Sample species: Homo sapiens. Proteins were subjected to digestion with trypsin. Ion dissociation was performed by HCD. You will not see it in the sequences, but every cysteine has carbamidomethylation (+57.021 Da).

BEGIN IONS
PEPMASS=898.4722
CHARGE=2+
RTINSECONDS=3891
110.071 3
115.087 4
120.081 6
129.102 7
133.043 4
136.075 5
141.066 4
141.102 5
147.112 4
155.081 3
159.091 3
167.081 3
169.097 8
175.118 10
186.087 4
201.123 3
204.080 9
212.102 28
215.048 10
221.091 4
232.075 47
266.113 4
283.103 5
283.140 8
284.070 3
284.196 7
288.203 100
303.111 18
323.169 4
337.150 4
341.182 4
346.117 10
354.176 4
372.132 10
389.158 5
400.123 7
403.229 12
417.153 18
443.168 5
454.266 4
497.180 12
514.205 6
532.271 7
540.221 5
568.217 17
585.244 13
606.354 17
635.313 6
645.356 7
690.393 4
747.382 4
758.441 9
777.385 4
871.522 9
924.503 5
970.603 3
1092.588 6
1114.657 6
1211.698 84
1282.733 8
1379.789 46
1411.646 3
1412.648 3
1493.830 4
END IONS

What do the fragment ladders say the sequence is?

Neutral precursor mass: 1794.930 Da, from m/z 898.4722 at charge 2+.

y series, read from the C-terminus, beginning at water plus a proton (19.018):
y1 175.118: +156.100 = R
y2 288.203: +113.085 = L/I
y3 403.229: +115.026 = possibly D
y4 532.271: +129.042 = E
y5 645.356: +113.085 = L/I
y6 758.441: +113.085 = L/I
y7 871.522: +113.081 = L/I
y(n) 1211.698: +340.176 = a stretch that the mass alone does not identify
y(n) 1282.733: +71.035 = A
y(n) 1379.789: +97.056 = P
y(n) 1493.830: +114.041 = N
The last y ion falls 302.11 short of MH+, which corresponds to a stretch that the mass alone does not identify

b series, read from the N-terminus, beginning at a proton (1.007):
b2 232.075: +231.068 = tentatively A + C(+57.02), order unknown
b3 303.111: +71.036 = A
b4 417.153: +114.042 = N
b5 514.205: +97.052 = P
b6 585.244: +71.039 = A

Combined: (231.068 Da)ANPA(340.176 Da)LLLE(115.026 Da)LR. These steps give only the mass of each gap. Each L may be isoleucine.

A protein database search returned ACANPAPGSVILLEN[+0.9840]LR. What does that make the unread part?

Gap 231.068 -> AC[+57.0215] (231.068)
Gap 340.176 -> PGSV (340.175)
Gap 115.026 -> N[+0.9840] (115.027)
The peptide's calculated mass is 1794.930 Da.

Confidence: 0.99
Peak annotations: 175.118 = y1; 288.203 = y2; 403.229 = y3; 532.271 = y4; 645.356 = y5; 758.441 = y6; 871.522 = y7; 1211.698 = y11; 606.354 = y11^2; 1282.733 = y12; 1379.789 = y13; 690.393 = y13^2; 1493.830 = y14; 232.075 = b2; 303.111 = b3; 417.153 = b4; 514.205 = b5; 585.244 = b6; 497.180 = b5-NH3; 568.217 = b6-NH3; 204.080 = a2; 389.158 = a4; 141.102 = internal PA-CO; 155.081 = internal PG; 169.097 = internal PA; 186.087 = internal AN; 212.102 = internal NP; 283.140 = internal ANP; 323.169 = internal PAPG; 341.182 = internal PGSV; 346.117 = internal CAN; 354.176 = internal ANPA; 443.168 = internal CANP; 454.266 = internal PGSVI; 133.043 = C(cam) immonium